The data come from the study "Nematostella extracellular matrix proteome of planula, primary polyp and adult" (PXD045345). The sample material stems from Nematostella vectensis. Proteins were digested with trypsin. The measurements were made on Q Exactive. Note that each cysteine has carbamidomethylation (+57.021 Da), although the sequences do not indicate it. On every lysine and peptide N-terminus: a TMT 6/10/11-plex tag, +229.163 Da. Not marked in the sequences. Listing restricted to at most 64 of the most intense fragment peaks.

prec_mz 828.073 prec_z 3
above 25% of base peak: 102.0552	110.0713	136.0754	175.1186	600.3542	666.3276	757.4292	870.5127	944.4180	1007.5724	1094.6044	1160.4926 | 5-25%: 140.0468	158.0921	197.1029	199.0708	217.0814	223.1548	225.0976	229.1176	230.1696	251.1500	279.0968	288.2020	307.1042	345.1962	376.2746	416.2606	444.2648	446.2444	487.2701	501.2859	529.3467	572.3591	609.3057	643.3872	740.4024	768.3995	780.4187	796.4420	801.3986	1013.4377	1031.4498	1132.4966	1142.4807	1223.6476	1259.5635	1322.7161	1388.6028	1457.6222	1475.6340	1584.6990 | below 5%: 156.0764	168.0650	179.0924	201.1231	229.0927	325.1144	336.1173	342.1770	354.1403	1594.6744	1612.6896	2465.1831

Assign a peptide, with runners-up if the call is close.
1) N[Deamidated]TYGYDSEVESHINNLQIR - high

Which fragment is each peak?
110.07 [imm H], 757.43 [y6+], 870.51 [y7+], 944.42 [b6+], 1160.49 [b8+], 136.08 [imm Y], 666.33 [b4+], 1007.57 [y8+], 175.12 [y1+], 102.06 [imm E], 1094.60 [y9+], 1223.65 [y10+], 1031.45 [b7+], 230.17 [tag ion], 225.10 [int(SH)], 609.31 [b3+], 345.20 [b1+], 643.39 [y5+], 1388.60 [b10+], 1013.44 [b7-H2O+], 199.07 [int(SE-H2O)], 1142.48 [b8-H2O+], 1475.63 [b11+], 446.24 [b2+], 197.10 [int(SH-CO)], 217.08 [int(SE)], 223.15 [int(HI-CO)], 416.26 [y3+], 1259.56 [b9+], 1322.72 [y11+], 1132.50 [a8+], 1457.62 [b11-H2O+], 529.35 [y4+], 251.15 [int(HI)], 288.20 [y2+], 229.12 [int(EV)], 279.10 [int(YD)], 740.40 [y6-NH3+], 1584.70 [a12+], 158.09 [y1-NH3+], 229.09 [int(NN)], 342.18 [int(INN)], 336.12 [int(GYD)], 1612.69 [b12+], 201.12 [int(EV-CO)], 354.14 [int(ESH)], 1594.67 [b12-H2O+]